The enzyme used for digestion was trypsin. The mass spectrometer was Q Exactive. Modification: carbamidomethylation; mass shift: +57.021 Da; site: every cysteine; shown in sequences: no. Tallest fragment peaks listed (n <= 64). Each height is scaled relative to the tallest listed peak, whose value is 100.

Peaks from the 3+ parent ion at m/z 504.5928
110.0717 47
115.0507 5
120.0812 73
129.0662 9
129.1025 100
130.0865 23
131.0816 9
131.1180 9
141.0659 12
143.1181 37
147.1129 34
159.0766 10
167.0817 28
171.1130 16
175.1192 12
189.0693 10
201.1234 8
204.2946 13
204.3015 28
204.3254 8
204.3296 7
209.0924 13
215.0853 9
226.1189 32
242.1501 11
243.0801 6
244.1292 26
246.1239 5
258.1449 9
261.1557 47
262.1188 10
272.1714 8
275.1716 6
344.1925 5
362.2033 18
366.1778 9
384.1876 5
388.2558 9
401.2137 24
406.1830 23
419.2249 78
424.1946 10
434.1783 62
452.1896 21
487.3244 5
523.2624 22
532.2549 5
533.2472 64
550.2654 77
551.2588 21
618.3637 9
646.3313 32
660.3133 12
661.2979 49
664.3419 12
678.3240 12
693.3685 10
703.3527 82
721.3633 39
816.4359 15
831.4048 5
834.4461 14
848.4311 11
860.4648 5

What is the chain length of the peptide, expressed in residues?
It contains 14 residues.

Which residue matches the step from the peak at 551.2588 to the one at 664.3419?
The gap is 113.0831, which matches leucine or isoleucine (L/I), residue mass 113.0841.

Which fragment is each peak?
- y1 +K, 147.11
- y2 +N, 261.16
- y2^2, 131.08
- y3 +T, 362.20
- y4 +G, 419.22
- y5 +M, 550.27
- y6 +Q, 678.32
- y8 +GL, 848.43
- b4, 452.19
- b5 +V, 551.26
- b6 +I, 664.34
- b7 +G, 721.36
- b8 +L, 834.45
- y1-H2O, 129.10
- y1-NH3, 130.09
- y2-NH3, 244.13
- y3-H2O, 344.19
- y4-H2O, 401.21
- y5-H2O, 532.25
- y6-H2O, 660.31
- y6-NH3, 661.30
- y8-NH3, 831.40
- b4-H2O, 434.18
- b5-H2O, 533.25
- b6-H2O, 646.33
- b7-H2O, 703.35
- b8-H2O, 816.44
- a2, 159.08
- a4, 424.19
- a5, 523.26
- a7, 693.37
- int IG-CO, 143.12
- int IG, 171.11
- int MG, 189.07
- int LQ, 242.15
- H immonium, 110.07

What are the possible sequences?
EGQHVIGLQMGTNK (prob. 99%)

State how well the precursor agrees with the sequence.
With a calculated m/z of 504.5927, the error comes to +0.2 ppm.

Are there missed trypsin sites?
No.

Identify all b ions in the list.
b4, b5, b6, b7 and b8.

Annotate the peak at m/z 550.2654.
The peak at m/z 550.2654 is the ion y5, which here means the last 5 residues (MGTNK), charge 1+.